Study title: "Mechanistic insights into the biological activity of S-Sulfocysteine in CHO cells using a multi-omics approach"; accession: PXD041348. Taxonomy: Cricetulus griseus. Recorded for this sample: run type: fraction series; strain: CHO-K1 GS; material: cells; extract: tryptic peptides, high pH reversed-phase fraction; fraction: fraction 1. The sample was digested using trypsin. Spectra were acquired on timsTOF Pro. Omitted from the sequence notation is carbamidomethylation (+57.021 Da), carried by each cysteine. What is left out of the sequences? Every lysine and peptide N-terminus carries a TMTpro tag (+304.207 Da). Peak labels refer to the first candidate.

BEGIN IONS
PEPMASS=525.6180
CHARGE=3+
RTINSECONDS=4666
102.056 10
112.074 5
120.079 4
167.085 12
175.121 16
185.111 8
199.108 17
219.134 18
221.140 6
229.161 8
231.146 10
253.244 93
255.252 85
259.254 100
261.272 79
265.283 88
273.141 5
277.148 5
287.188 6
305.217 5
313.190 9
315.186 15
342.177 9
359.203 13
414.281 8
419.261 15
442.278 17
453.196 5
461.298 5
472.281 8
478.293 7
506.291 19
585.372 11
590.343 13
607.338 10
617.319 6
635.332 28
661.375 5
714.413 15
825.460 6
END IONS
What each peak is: 175.121 -> y1+ | 359.203 -> y3+ | 472.281 -> y4+ | 585.372 -> y5+ | 714.413 -> y6+ | 419.261 -> b1+ | 506.291 -> b2+ | 635.332 -> b3+ | 342.177 -> y3-NH3+ | 825.460 -> y7-H2O+ | 617.319 -> b3-H2O+ | 478.293 -> a2+ | 607.338 -> a3+ | 102.056 -> immonium E | 305.217 -> cleaved tag
Match: NSEPEEIIPSR
Confidence: 99%
Formula: C61[13C]7H112N16[15N]2O24
Calculated mass: 1573.8272 Da
Matched intensity: 22%
Order not fixed by the main ion series: P4-E5, P9-S10